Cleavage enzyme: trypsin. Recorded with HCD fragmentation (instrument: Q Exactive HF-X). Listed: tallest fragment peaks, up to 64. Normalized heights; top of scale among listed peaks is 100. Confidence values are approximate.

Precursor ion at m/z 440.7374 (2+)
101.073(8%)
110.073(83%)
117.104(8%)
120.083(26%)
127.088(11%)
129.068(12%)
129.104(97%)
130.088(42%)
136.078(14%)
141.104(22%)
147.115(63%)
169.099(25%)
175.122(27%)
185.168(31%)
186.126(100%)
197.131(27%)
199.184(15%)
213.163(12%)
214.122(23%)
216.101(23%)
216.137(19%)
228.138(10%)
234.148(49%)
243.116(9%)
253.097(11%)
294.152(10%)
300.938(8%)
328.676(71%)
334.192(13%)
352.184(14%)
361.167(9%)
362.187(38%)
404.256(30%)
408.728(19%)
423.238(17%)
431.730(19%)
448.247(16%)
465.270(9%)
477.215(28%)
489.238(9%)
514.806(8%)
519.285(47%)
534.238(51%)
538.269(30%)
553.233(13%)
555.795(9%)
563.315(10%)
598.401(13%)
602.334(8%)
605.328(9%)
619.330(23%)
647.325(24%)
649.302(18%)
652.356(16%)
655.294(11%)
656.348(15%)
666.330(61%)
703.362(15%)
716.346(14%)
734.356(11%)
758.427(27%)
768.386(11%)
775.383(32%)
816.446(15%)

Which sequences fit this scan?
[Gln->pyro-Glu]-QIHDGLSK
Confidence: 99%

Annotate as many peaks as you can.
147.115	y1
234.148	y2
404.256	y4
519.285	y5
656.348	y6
328.676	y6^2
362.187	b3
477.215	b4
534.238	b5
647.325	b6
734.356	b7
129.104	y1-18
130.088	y1-17
216.137	y2-18
716.346	b7-18
197.131	a2
334.192	a3
619.330	a6
431.730	precursor-18^2
253.097	int(HD)
101.073	Q immonium
110.073	H immonium

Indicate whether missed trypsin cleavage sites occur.
No site was missed.

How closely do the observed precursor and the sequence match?
Taking 440.7298 as the calculated m/z, the error equals +17.3 ppm.